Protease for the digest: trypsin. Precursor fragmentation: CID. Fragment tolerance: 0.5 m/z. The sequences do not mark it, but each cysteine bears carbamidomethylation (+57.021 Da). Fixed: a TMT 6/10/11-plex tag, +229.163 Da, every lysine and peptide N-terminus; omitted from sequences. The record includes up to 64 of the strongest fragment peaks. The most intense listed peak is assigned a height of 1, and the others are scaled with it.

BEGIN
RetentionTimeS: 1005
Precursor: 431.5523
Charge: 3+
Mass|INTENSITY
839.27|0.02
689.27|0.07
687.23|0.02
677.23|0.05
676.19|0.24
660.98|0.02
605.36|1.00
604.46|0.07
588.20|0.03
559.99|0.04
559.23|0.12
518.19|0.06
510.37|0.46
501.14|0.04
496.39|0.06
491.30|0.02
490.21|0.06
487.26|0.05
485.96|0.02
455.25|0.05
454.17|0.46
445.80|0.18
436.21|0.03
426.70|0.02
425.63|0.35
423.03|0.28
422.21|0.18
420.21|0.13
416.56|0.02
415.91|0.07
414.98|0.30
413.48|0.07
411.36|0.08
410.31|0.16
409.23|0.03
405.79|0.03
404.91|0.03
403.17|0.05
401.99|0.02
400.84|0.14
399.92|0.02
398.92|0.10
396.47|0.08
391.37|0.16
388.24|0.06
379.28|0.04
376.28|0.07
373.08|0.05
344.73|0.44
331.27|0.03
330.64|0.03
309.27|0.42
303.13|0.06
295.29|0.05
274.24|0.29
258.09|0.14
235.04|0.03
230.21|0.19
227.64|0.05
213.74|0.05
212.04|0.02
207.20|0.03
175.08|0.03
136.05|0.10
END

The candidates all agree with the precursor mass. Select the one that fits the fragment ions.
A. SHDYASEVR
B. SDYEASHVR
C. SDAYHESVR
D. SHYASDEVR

Candidate D. Matches among the b and y ions: 12 for A, 5 for B, 6 for C and 17 for D.

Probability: 99%
Peaks accounted for: [(136.05, "Y immonium"), (175.08, "y1"), (274.24, "y2"), (303.13, "y5++"), (309.27, "b3++"), (344.73, "b4++"), (388.24, "b5++"), (403.17, "y3"), (420.21, "y7++"), (425.63, "prec-H2O+++"), (436.21, "b2-H2O"), (445.80, "b6++"), (454.17, "b2"), (455.25, "b2 isotope"), (510.37, "b7++"), (518.19, "y4"), (605.36, "y5"), (676.19, "y6"), (677.23, "y6 isotope"), (839.27, "y7")]